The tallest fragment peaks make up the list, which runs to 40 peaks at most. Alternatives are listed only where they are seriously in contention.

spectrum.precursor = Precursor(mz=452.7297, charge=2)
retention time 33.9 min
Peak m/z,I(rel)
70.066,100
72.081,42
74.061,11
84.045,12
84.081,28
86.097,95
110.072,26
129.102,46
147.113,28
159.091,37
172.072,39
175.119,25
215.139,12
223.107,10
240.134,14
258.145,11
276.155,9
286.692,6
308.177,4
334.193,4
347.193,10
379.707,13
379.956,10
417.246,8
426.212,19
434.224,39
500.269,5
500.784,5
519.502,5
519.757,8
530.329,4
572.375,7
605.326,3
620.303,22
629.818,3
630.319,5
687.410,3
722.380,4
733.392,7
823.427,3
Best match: GNLWSAEK
P(correct): 0.99
Other candidates: none found
PTMs: none | Chemical formula: C40H61N11O13 | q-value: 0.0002 | From protein: Anillin (Anln, Q8K298)
Ion assignments: 84.045 -> imm. E-H2O, 84.081 -> imm. K-NH3, 86.097 -> imm. L/I, 129.102 -> y1-H2O+, 147.113 -> y1+, 159.091 -> imm. W, 172.072 -> b2+, 258.145 -> y2-H2O+, 276.155 -> y2+, 347.193 -> y3+, 434.224 -> y4+, 620.303 -> y5+, 733.392 -> y6+

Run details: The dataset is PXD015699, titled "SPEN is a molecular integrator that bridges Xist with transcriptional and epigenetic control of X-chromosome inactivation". Sample: Mus musculus. Sample details: material: nuclear extract; extract: GFP-trap immunoprecipitate. enzyme=trypsin. The instrument in this experiment was Q Exactive HF-X; ions were fragmented by HCD.